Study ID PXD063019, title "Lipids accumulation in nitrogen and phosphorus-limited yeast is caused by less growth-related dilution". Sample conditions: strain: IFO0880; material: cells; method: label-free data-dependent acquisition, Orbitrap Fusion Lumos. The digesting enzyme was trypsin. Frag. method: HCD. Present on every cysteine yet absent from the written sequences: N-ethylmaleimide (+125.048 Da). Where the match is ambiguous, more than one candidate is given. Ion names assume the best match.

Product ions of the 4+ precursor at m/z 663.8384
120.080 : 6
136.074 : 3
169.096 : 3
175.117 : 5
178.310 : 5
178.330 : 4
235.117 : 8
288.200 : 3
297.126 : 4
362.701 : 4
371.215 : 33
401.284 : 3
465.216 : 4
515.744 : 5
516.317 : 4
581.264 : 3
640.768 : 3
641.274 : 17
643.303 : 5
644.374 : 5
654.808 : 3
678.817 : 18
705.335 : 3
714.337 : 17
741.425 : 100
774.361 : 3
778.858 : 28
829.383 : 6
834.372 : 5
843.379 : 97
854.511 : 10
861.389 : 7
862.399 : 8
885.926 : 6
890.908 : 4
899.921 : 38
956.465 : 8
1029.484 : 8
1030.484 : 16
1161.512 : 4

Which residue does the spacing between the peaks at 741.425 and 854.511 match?
The separation is 113.086, consistent with leucine or isoleucine (L/I) at residue mass 113.084.

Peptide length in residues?
Residues: 25.

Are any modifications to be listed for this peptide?
None.

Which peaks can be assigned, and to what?
175.12 y1+, 288.20 y2+, 401.28 y3+, 516.32 y4+, 644.37 y5+, 741.43 y6+, 371.22 y6++, 854.51 y7+, 235.12 b2+, 643.30 b13++, 678.82 b14++, 714.34 b15++, 778.86 b16++, 843.38 b17++, 899.92 b18++, 956.47 b19++, 362.70 y6-NH3++, 705.34 b15-H2O++, 834.37 b17-H2O++, 890.91 b18-H2O++

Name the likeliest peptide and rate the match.
PHSVNVDEAHGAAAAEELLPQDILR [99%]

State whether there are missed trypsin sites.
None.

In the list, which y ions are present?
y1, y2, y3, y4, y5, y6 and y7.